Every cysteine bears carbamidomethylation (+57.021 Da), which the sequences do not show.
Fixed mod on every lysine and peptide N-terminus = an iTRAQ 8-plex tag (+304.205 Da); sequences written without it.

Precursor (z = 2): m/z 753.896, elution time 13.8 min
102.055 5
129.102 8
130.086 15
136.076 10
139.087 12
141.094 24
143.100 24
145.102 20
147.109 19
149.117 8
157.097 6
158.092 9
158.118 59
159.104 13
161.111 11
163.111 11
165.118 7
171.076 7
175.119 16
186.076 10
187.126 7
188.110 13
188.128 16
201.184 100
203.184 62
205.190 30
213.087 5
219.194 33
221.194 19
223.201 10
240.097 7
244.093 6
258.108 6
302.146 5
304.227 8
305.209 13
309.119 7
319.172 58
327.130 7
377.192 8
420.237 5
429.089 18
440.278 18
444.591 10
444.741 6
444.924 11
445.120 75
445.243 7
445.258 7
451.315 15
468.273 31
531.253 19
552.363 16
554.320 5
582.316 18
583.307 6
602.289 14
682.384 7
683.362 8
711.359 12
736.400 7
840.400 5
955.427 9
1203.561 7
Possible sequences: {"YNEEDTK": 0.90}
Modifications: only the fixed ones
Elemental formula: C51[13C]14H103N15[15N]2O23
Intensity explained: 16%
Measured neutral mass: 1505.777 Da
Explained peaks: {"102.055": "Imm-E", "136.076": "Imm-Y", "305.209": "tag ion", "440.278": "a1", "451.315": "y1", "468.273": "b1", "552.363": "y2", "554.320": "a2", "582.316": "b2", "683.362": "a3", "711.359": "b3", "840.400": "b4", "955.427": "b5"}

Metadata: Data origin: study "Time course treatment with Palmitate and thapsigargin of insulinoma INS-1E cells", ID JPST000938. The sample was obtained from Rattus rattus. Recorded for this sample: material: INS-1E insulinoma cells; strain: INS-1E. Proteolysis: trypsin. Tandem mass spectra were obtained on LTQ Orbitrap Velos by means of HCD fragmentation.